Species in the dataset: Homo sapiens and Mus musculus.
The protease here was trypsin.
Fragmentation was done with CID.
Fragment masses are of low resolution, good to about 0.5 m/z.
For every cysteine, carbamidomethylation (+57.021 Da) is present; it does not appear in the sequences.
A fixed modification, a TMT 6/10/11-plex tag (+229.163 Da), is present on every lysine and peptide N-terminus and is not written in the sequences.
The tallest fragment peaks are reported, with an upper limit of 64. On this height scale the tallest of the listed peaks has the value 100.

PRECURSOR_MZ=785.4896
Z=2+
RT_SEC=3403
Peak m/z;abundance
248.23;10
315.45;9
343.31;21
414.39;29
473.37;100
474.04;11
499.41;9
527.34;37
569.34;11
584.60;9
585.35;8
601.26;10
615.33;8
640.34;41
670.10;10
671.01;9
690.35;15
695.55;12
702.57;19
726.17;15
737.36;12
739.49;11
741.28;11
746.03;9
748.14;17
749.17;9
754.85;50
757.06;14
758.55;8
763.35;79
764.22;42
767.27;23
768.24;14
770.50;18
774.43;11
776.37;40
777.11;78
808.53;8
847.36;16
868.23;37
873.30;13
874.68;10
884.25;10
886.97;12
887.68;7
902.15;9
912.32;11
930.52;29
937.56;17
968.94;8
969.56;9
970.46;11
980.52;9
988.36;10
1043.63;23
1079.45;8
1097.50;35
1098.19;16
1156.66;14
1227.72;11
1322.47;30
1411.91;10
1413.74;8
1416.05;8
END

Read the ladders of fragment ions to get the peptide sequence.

The precursor has m/z 785.4896 and charge 2+, which gives a neutral mass of 1568.965 Da.

With water plus a proton (19.018) as the starting point, the y ladder from the C-terminus reads:
y2 473.37: +454.35 = a gap that may be K(+229.16) + P (this step gives no order)
y3 601.26: +127.89 = Q
y4 702.57: +101.31 = T
y6 930.52: +227.95 = a gap that may be D + L/I, or E + V, or M + P, or N + N (this step gives no order)
y7 1043.63: +113.11 = L/I
y8 1156.66: +113.03 = L/I
y9 1227.72: +71.06 = A
Last y ion to whole peptide (MH+): 342.25 = L/I with the terminal +229.16

b series | from N-terminus | start H+ (1.007):
b1 343.31: +342.30 = L/I with the terminal +229.16
b2 414.39: +71.08 = A
b3 527.34: +112.95 = L/I
b4 640.34: +113.00 = L/I
b 969.56: +329.22 = a gap that this step does not resolve
b 1097.50: +127.94 = Q
End of the b ladder to MH+ - H2O: 454.46 = a gap that may be K(+229.16) + P (this step gives no order)

Combined: LALL(227.95 Da)TQ(454.35 Da). These steps give only the mass of each gap. I and L are not distinguished.

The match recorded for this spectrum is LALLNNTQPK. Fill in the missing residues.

227.95 = NN (calculated 228.086)
454.35 = PK(tmt) (calculated 454.311)
Peptide mass: 1568.966 Da (calculated).

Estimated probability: 99%
Peak labels:
315.45 → a1+
343.31 → b1+
414.39 → b2+
473.37 → y2+
499.41 → a3+
527.34 → b3+
601.26 → y3+
640.34 → b4+
702.57 → y4+
737.36 → b5-NH3+
776.37 → p-H2O++
930.52 → y6+
969.56 → b7+
1043.63 → y7+
1079.45 → b8-H2O+
1097.50 → b8+
1156.66 → y8+
1227.72 → y9+